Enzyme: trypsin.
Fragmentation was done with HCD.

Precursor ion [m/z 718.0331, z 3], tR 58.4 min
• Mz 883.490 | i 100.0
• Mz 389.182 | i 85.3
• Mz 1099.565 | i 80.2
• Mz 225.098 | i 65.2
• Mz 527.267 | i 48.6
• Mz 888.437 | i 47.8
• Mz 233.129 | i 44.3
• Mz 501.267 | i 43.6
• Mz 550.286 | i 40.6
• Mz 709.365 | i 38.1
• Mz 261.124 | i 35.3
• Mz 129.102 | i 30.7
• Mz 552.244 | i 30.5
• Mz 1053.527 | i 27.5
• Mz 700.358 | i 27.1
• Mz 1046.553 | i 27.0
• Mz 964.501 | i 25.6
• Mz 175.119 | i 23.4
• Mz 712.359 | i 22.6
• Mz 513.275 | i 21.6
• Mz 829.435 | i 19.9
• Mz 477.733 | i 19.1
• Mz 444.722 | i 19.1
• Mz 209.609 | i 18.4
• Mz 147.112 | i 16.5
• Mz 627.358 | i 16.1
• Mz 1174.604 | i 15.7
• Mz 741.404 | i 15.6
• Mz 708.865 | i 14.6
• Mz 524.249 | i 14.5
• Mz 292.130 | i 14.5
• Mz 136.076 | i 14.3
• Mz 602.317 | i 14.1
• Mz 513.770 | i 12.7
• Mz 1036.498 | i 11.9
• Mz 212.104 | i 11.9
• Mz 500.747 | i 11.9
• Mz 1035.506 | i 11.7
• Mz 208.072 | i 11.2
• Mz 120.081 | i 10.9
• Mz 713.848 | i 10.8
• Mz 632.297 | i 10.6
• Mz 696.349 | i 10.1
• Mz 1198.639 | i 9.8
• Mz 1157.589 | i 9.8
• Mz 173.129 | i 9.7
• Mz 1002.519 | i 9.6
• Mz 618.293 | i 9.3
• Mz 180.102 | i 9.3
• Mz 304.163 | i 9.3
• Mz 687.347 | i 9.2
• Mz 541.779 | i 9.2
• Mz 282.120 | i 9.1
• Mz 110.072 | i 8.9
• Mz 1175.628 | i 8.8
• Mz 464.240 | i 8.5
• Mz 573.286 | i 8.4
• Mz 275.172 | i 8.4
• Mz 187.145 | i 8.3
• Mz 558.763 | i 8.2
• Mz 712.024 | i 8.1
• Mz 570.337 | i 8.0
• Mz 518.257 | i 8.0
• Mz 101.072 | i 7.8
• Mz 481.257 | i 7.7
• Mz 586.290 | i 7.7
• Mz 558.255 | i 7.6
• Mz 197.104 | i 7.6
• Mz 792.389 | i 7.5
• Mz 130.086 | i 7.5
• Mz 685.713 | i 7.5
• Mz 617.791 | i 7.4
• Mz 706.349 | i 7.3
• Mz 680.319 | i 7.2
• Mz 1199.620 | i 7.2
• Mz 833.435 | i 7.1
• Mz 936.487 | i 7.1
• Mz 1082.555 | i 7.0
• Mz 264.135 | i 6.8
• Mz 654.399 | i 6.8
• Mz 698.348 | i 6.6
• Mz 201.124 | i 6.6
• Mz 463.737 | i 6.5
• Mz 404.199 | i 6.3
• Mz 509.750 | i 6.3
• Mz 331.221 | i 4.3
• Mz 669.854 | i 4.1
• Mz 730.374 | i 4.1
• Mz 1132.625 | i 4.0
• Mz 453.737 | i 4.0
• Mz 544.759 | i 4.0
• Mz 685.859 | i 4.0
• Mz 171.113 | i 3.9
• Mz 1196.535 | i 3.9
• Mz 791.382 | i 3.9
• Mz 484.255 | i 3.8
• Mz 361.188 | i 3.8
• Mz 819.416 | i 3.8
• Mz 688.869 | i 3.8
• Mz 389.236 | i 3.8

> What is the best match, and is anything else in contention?
SHGYKPHFVPNFNGPNAIR
Certainty: very strong
Alternatives: none close

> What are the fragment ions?
mz,ion
175.12,y(1)
570.34,y(5)
627.36,y(6)
741.40,y(7)
1002.52,y(9)
1099.57,y(10)
550.29,y(10)^2
1198.64,y(11)
964.50,y(17)^2
225.10,b(2)
282.12,b(3)
404.20,b(7)^2
477.73,b(8)^2
1053.53,b(9)
527.27,b(9)^2
706.35,b(12)^2
541.78,y(10)-NH3^2
1036.50,b(9)-NH3
518.26,b(9)-H2O^2
197.10,a(2)
712.02,parent-H2O^3
712.36,parent-NH3^3
481.26,int PHFV
110.07,imm(H)
120.08,imm(F)
136.08,imm(Y)